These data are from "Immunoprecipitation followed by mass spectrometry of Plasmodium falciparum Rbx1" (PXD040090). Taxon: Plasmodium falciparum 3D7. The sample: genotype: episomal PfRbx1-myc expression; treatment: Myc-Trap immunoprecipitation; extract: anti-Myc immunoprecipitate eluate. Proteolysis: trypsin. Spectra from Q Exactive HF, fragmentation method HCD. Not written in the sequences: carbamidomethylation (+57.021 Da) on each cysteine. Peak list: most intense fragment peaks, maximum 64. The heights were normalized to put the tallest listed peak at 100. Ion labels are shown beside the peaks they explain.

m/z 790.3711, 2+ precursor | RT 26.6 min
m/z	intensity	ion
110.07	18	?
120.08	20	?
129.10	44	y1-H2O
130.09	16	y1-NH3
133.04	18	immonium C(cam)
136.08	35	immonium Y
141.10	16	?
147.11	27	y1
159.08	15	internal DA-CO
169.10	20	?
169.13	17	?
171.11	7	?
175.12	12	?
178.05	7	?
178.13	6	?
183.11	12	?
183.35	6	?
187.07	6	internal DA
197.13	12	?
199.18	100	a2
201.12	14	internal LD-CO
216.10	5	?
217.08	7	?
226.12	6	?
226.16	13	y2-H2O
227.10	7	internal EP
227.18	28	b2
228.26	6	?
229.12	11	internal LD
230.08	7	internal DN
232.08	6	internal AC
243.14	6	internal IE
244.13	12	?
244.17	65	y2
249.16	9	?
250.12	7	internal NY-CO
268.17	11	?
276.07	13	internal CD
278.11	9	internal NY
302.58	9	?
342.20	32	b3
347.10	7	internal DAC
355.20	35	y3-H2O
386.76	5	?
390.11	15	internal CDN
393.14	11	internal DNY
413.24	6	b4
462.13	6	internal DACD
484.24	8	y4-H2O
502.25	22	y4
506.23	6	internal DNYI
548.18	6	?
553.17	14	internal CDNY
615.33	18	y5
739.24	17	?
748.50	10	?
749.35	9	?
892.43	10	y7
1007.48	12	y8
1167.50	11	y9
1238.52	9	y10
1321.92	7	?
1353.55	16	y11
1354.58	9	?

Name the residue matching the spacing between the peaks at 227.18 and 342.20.
A gap of 115.02 fits aspartate (D), residue mass 115.03.

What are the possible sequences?
- LLDACDNYIEEPK: high, 99%

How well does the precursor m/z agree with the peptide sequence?
The m/z should be 790.3691 in theory, so the error is +2.6 ppm.